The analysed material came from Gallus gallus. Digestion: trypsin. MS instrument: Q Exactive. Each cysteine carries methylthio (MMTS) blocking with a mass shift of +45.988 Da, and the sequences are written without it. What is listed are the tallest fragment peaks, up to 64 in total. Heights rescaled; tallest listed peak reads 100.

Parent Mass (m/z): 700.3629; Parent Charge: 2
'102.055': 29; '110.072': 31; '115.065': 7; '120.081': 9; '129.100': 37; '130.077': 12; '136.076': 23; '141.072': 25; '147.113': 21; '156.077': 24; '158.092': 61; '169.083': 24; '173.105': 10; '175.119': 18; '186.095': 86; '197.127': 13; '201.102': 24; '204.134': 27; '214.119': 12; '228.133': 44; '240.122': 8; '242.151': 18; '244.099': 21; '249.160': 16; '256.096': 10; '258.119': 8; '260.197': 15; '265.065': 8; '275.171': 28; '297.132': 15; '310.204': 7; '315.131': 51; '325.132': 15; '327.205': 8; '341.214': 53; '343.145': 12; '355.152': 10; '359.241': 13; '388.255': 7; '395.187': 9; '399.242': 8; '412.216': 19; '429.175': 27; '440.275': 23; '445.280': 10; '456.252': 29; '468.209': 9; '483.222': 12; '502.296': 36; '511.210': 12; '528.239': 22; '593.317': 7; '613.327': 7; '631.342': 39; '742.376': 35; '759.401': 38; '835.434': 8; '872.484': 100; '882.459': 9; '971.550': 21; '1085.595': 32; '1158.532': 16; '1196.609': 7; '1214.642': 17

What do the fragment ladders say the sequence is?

Charge 2+ and m/z 700.3629 put the neutral mass of the precursor at 1398.711 Da.

Starting from water plus a proton (19.018), the y series reads from the C-terminus:
y1 147.113: +128.095 = K
y2 204.134: +57.021 = G
y3 275.171: +71.037 = A
y4 388.255: +113.084 = L/I
y5 445.280: +57.025 = G
y6 502.296: +57.016 = G
y7 631.342: +129.046 = E
y8 759.401: +128.059 = Q
y9 872.484: +113.083 = L/I
y10 971.550: +99.066 = V
y11 1085.595: +114.045 = N
y12 1214.642: +129.047 = E
Delta mass, final y ion to intact peptide (MH+): 185.08 = tentatively A + N, or G + Q, order unknown

Reading from the N-terminal end, the b series starts at a proton (1.007):
b? 315.131: +314.124 = tentatively Q + W, order unknown
b? 429.175: +114.044 = N
b? 528.239: +99.064 = V

So far the sequence reads (185.08 Da)ENVLQEGGLAGK, with masses in place of the unread parts. Any L could be I.

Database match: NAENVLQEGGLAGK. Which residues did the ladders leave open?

NA accounts for the 185.08 gap (calc. 185.080).
The peptide's calculated mass is 1398.710 Da.

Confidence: 99%
Peak assignments:
872.484: y9
158.092: a2
315.131: b3
228.133: internal GGL
631.342: y7
759.401: y8
502.296: y6
742.376: y8-NH3
1085.595: y11
102.055: immonium E
275.171: y3
204.134: y2
429.175: b4
528.239: b5
971.550: y10
147.113: y1
242.151: internal LQ
1214.642: y12
214.119: internal NV
511.210: b5-NH3
445.280: y5
327.205: internal NVL
388.255: y4
613.327: y7-H2O